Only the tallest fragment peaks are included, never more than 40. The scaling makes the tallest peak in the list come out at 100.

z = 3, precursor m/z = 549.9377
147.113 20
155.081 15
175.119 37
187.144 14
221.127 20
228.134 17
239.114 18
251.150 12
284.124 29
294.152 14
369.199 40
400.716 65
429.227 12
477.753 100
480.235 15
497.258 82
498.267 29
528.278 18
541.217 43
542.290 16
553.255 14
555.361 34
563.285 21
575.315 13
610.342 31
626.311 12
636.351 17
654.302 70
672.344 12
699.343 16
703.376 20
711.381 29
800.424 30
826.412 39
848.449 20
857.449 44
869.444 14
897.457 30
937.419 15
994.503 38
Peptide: (carb)-LHSC(cam)LPADTLQGHR, confident
Formula: C68H110N24O22S
Error: -2.1 ppm
Explained intensity: 44%
Neutral mass: 1646.791 Da
Order not shown by the fragments: L1-H2, S3-C4, G12-H13
Fragment ions:
147.113 20 ?
155.081 15 ?
175.119 37 y1
187.144 14 ?
221.127 20 ?
228.134 17 ?
239.114 18 ?
251.150 12 ?
284.124 29 int(PAD)
294.152 14 b2
369.199 40 y3
400.716 65 ?
429.227 12 ?
477.753 100 ?
480.235 15 y4-NH3
497.258 82 y4
498.267 29 ?
528.278 18 ?
541.217 43 b4
542.290 16 ?
553.255 14 ?
555.361 34 ?
563.285 21 ?
575.315 13 ?
610.342 31 y5
626.311 12 a5
636.351 17 ?
654.302 70 b5
672.344 12 ?
699.343 16 ?
703.376 20 ?
711.381 29 ?
800.424 30 ?
826.412 39 y7
848.449 20 ?
857.449 44 ?
869.444 14 ?
897.457 30 y8
937.419 15 b8
994.503 38 y9

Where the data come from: Taxon: Homo sapiens. The sample: strain: NB4; material: cells; medium: RPMI-1640; method: label-free nanoLC-MS/MS, Q Exactive, Top10 HCD. The digestion used trypsin. The data were collected using HCD fragmentation.